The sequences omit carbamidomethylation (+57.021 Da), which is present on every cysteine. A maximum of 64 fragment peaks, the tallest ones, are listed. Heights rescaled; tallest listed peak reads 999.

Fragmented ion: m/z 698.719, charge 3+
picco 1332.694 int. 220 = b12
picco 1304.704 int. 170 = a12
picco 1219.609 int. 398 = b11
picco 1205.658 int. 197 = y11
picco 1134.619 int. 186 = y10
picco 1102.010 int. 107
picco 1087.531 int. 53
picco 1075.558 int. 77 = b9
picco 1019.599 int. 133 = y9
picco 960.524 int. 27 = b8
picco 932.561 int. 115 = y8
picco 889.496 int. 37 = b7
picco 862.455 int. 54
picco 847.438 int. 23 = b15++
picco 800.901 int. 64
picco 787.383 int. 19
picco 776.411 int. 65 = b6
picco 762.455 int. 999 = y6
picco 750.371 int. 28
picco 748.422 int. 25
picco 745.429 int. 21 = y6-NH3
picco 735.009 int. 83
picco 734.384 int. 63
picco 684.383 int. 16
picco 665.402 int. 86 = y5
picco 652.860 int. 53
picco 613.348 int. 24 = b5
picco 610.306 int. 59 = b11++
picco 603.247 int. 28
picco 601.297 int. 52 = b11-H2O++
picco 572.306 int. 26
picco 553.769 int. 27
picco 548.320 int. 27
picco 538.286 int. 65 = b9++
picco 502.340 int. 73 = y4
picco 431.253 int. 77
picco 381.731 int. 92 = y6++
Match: RKAEQYLADSGIPYTIIR
Match confidence: 0.99
Runners-up: none close
Molecular formula: C94H152N26O28
Theoretical neutral mass: 2093.1269 Da
Share of listed intensity explained: 81%
Backbone bonds with an ion: 11 of 17

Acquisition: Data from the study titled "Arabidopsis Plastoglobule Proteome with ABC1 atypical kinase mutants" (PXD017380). Source organism: Arabidopsis thaliana. Sample details: strain: Col-0; time: 2.5 weeks growth; medium: soil, 16 hour photoperiod. The proteins were cleaved with trypsin. The instrument used was Q Exactive.